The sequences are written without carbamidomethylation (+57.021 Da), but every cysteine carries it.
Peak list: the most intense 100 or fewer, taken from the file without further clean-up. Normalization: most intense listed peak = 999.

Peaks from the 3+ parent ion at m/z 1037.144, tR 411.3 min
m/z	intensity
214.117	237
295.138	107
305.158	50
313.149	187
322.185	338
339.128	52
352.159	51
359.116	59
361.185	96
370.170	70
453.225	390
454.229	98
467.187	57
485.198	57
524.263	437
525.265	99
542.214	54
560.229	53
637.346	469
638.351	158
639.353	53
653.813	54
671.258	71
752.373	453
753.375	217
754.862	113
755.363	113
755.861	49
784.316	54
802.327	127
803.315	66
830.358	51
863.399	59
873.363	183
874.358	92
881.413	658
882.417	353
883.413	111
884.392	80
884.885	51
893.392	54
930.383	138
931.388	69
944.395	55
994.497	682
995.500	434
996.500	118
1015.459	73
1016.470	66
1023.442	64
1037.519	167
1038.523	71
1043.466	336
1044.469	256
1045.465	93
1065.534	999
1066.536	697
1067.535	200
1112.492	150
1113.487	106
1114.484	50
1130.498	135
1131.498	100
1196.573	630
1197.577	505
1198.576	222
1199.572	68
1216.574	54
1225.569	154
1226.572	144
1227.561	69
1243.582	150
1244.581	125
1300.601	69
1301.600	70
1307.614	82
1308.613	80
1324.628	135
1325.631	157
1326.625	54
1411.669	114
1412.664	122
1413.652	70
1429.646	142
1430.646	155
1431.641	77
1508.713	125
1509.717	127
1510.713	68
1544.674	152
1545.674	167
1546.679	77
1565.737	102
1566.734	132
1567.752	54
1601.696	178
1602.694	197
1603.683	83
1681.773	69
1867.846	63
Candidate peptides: {"VNFCGSHAGISIGEDGPSQMALEDLAMFR": "99%"}
Mods: only the fixed ones
Matched intensity: 90%
Cleavages seen: 23 of 28
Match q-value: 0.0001
Order taken from the database: V1-N2, C4-H7, F28-R29
Fragment matches: 214.117 [b2]; 295.138 [PSQ-H2O internal]; 305.158 [y2-NH3]; 313.149 [PSQ internal]; 322.185 [y2]; 359.116 [GEDG internal]; 361.185 [b3]; 370.170 [GPSQ internal]; 453.225 [y3]; 454.229 [y3 isotope]; 524.263 [y4]; 525.265 [y4 isotope]; 560.229 [b5-H2O]; 637.346 [y5]; 638.351 [y5 isotope]; 639.353 [y5 2nd isotope]; 653.813 [y11-H2O^2+]; 752.373 [y6]; 753.375 [y6 isotope]; 754.862 [y13^2+]; 755.363 [y13^2+ isotope]; 755.861 [y13^2+ 2nd isotope]; 784.316 [b7-H2O]; 802.327 [b7]; 863.399 [y7-H2O]; 873.363 [b8]; 881.413 [y7]; 882.417 [y7 isotope]; 883.413 [y7 2nd isotope]; 884.392 [b18-H2O^2+]; 893.392 [b18^2+]; 930.383 [b9]; 931.388 [b9 isotope]; 994.497 [y8]; 995.500 [y8 isotope]; 996.500 [y8 2nd isotope]; 1043.466 [b10]; 1044.469 [b10 isotope]; 1045.465 [b10 2nd isotope]; 1065.534 [y9]; 1066.536 [y9 isotope]; 1067.535 [y9 2nd isotope]; 1112.492 [b11-H2O]; 1113.487 [b11-H2O isotope]; 1114.484 [b11-H2O 2nd isotope]; 1130.498 [b11]; 1131.498 [b11 isotope]; 1196.573 [y10]; 1197.577 [y10 isotope]; 1198.576 [y10 2nd isotope]; 1199.572 [y10 3rd isotope]; 1225.569 [b12-H2O]; 1226.572 [b12-H2O isotope]; 1243.582 [b12]; 1244.581 [b12 isotope]; 1300.601 [b13]; 1301.600 [b13 isotope]; 1307.614 [y11-NH3]; 1308.613 [y11-NH3 isotope]; 1324.628 [y11]; 1325.631 [y11 isotope]; 1326.625 [y11 2nd isotope]; 1411.669 [y12]; 1412.664 [y12 isotope]; 1429.646 [b14]; 1430.646 [b14 isotope]; 1431.641 [b14 2nd isotope]; 1508.713 [y13]; 1509.717 [y13 isotope]; 1510.713 [y13 2nd isotope]; 1544.674 [b15]; 1545.674 [b15 isotope]; 1546.679 [b15 2nd isotope]; 1565.737 [y14]; 1566.734 [y14 isotope]; 1601.696 [b16]; 1602.694 [b16 isotope]

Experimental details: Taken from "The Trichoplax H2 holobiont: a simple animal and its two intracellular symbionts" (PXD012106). Sample source (organism): Trichoplax sp. H2. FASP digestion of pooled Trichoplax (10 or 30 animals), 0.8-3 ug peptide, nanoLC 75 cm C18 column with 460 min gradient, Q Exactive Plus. The sample: material: whole animals. Digestion enzyme: trypsin. Fragmentation by HCD.